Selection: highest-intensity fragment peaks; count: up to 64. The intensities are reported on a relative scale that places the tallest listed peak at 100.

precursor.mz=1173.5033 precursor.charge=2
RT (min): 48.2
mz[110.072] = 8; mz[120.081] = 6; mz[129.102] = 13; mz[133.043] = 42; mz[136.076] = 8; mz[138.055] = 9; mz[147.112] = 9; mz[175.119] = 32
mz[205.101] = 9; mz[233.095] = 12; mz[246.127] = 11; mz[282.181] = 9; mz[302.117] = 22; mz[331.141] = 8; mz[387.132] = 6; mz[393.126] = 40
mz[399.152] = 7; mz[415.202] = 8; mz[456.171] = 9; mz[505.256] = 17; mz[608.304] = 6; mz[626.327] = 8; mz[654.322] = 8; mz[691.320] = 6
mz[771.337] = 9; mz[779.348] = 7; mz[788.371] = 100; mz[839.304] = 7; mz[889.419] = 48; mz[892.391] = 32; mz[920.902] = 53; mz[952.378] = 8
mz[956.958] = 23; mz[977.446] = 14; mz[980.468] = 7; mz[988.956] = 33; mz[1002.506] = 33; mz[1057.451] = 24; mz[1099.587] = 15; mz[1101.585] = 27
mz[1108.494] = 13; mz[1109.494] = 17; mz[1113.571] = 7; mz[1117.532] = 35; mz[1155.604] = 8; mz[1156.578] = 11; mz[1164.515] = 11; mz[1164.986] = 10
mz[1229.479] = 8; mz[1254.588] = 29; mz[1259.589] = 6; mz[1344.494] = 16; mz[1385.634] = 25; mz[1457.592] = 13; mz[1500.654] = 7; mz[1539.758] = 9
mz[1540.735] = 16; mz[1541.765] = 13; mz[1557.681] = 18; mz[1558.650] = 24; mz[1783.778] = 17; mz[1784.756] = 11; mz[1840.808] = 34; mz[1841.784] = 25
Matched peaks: 175.119 y1+ +R, 505.256 y4+ +C[Carbamidomethyl]AV, 691.320 y6+ +GE, 788.371 y7+ +P, 889.419 y8+ +T, 1002.506 y9+ +I, 1117.532 y10+ +D, 1254.588 y11+ +H, 1385.634 y12+ +M, 1500.654 y13+ +D, 1557.681 y14+ +G, 779.348 y14++, 1783.778 y16+ +PE, 892.391 y16++, 1840.808 y17+ +G, 920.902 y17++, 977.446 y18++ +I, 1057.451 y19++ +C[Carbamidomethyl], 233.095 b2+ +TM, 393.126 b3+ +C[Carbamidomethyl], 1229.479 b11+, 1344.494 b12+ +D, 1457.592 b13+ +I, 1558.650 b14+ +T, 771.337 y7-NH3+, 205.101 a2+, 1164.986 precursor-NH3++, 331.141 internal C[Carbamidomethyl]IG, 399.152 internal PEGD, 110.072 immonium H, 133.043 immonium C(cam)
Sequence: TMC[Carbamidomethyl]IGPEGDMHDITPGEC[Carbamidomethyl]AVR (99%)
PTMs: carbamidomethylation on C3 and carbamidomethylation on C18; Formula: C94H152N28O34S4; Calculated mass: 2344.9909 Da; Backbone bonds with an ion: 15 of 20; Protein: S-methylmethionine--homocysteine S-methyltransferase BHMT2 (BHMT2, Q9H2M3); Location: 175-195; Species: Homo sapiens; Order not shown by the fragments: T1-M2, P6-E7, G16-E17, C18-V20

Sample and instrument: Species: Homo sapiens. Sample conditions: material: liver tissue; method: LC-MS/MS, Q Exactive HF. Ions fragmented via HCD.